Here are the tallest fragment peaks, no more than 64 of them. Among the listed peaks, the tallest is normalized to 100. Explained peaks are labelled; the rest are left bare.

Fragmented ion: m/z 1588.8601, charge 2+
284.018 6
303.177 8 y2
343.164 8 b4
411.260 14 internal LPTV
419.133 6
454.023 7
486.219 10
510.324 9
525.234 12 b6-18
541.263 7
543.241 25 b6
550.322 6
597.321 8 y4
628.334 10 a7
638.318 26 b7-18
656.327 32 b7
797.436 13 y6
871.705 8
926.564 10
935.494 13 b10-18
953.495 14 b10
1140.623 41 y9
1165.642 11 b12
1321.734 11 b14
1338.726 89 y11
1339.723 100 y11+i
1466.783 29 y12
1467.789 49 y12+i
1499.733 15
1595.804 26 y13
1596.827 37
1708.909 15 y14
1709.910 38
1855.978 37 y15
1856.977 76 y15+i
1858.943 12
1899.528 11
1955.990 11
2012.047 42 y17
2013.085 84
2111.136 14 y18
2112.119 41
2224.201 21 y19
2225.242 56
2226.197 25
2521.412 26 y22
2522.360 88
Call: GIGDEALPTVLVGVFIEQPTPFVSLFFQR
Probability correct: 99%
Calculated monoisotopic mass: 3175.6958 Da
Precursor error: +3.1 ppm
Explained intensity: 61%
Protein: Procollagen-lysine,2-oxoglutarate 5-dioxygenase 1 (PLOD1, Q02809)
Position in protein: 279-307
Protein's organism: Homo sapiens
Residues the ladder does not order: G1-D4, E5-A6, P8-V10, G13-V14, P19-T20, P21-V23, S24-L25, Q28-R29

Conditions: In terms of species, the sample is from Homo sapiens. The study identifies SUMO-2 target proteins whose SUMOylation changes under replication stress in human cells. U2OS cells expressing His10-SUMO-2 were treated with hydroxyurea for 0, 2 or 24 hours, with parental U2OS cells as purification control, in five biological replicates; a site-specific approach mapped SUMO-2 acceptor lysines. Conditions of this sample: strain: U2OS; treatment: hydroxyurea; time: 2 h; extract: His10-SUMO-2 conjugate purification (denaturing). Enzymatic digestion was performed using trypsin. The peptide ions were fragmented by HCD.